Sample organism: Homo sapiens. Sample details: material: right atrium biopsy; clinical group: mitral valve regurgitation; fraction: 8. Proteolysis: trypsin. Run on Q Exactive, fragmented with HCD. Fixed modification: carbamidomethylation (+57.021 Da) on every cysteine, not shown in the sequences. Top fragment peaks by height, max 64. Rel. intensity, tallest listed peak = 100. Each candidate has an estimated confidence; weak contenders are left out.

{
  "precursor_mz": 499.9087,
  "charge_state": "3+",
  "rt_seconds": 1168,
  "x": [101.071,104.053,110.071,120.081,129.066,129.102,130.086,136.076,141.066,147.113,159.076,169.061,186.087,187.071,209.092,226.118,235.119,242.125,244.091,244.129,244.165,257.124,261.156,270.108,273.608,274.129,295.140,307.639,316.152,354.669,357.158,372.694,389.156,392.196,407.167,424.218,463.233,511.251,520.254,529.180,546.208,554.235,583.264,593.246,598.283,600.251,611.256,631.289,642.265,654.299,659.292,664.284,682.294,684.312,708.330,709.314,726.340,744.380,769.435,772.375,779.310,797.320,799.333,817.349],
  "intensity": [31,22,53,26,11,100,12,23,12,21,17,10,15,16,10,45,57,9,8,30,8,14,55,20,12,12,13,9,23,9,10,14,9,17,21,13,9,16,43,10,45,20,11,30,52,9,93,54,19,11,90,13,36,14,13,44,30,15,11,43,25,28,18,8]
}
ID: NCRDLLQSSYNK
Confidence: 99%
Formula: C61H100N20O22S; Calculated mass: 1496.7042 Da; Share of listed intensity explained: 43%; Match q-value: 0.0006; Protein match: Small ribosomal subunit protein mS29 (DAP3, P51398); Location: 164-175; Precursor neutral mass: 1496.704 Da; Residues the ladder does not order: N1-D4
Explained peaks: 101.07 = imm Q, 129.10 = y1-H2O, 130.09 = y1-NH3, 136.08 = imm Y, 147.11 = y1, 244.13 = y2-NH3, 261.16 = y2, 273.61 = b4 2+, 354.67 = y6-H2O 2+, 424.22 = y3, 511.25 = y4, 529.18 = b4-NH3, 546.21 = b4, 598.28 = y5, 642.27 = b5-NH3, 659.29 = b5, 708.33 = y6-H2O, 709.31 = y6-NH3, 726.34 = y6, 744.38 = a6, 772.38 = b6